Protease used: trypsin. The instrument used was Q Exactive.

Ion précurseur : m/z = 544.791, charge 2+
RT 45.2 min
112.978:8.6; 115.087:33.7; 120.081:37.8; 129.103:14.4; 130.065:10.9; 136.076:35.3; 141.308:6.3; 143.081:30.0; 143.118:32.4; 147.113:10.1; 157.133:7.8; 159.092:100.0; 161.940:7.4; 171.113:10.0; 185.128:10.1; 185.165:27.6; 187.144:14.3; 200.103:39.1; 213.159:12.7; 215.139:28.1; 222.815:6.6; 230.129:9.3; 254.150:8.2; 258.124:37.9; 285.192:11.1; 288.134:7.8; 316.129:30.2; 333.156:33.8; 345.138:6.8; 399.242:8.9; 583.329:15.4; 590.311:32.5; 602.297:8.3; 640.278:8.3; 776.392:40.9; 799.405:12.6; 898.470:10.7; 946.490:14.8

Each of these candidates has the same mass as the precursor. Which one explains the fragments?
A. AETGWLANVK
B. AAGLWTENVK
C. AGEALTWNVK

B, i.e. AAGLWTENVK. Matched b and y ions by option: 1 for A, 6 for B and 1 for C.

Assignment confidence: 99%
Fragment matches:
y1: 147.11
y5: 590.31
y6: 776.39
y8: 946.49
b2: 143.08
b3: 200.10
y1-H2O: 129.10
a2: 115.09
int TEN: 345.14
Imm-W: 159.09